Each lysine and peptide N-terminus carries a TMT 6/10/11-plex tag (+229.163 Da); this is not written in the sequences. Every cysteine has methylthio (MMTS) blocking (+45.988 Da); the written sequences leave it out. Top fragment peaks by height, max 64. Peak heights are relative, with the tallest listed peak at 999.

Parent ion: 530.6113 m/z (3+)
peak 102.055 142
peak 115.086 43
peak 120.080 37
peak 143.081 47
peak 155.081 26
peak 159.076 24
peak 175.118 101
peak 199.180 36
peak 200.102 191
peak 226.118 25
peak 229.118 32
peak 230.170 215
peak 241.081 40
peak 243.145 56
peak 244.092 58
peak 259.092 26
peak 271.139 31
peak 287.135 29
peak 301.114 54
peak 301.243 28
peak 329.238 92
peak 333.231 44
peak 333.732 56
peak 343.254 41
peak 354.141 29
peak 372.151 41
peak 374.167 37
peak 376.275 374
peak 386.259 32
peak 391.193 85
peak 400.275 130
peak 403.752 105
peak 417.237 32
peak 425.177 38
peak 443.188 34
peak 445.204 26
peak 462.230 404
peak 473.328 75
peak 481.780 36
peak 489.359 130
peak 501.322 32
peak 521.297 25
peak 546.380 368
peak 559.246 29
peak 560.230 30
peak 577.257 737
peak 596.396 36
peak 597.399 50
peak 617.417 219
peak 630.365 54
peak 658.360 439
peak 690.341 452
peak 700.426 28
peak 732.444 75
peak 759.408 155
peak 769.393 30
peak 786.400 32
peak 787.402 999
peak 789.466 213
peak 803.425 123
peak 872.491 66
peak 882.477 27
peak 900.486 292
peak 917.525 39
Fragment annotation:
b5 787.402
y5 577.257
y6 690.341
b4 658.360
y4 462.230
b6 900.486
tag ion 230.170
a5 759.408
imm(E) 102.055
b2 400.275
y7 803.425
y1 175.118
b1 329.238
y3 391.193
a6 872.491
a4 630.365
internal EQ(deam)-H2O 241.081
y3-NH3 374.167
a3 501.322
internal LD 229.118
y7-NH3 786.400
b5-H2O 769.393
y5-NH3 560.230
y5-H2O 559.246
y2-NH3 287.135
a1 301.243
b6-H2O 882.477
y4-NH3 445.204
internal EQ(deam) 259.092
internal AS 159.076
Proposed peptide: VAEQ(deam)ELLDASER (prob. 0.98)
Modifications: deamidation on Q4
Formula: C64[13C]4H113N16[15N]O26
Calculated monoisotopic mass: 1588.8147 Da
Precursor error: -1.7 ppm
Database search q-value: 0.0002
Protein's organism: Mus musculus
Observed mass: 1588.812 Da
Residues the ladder does not order: E3-Q4, S10-E11

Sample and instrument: The sample analysed here came from Mus musculus. Sample conditions: strain: C57BL/6J; material: quadriceps muscle; extract: TiO2 phosphopeptide enrichment (acetyl-lysine flow-through); sex: female; mixed groups: young, aged, aged + Corylin, pooled reference. Digestion: trypsin. The experiment used Orbitrap Fusion Lumos as its mass spectrometer.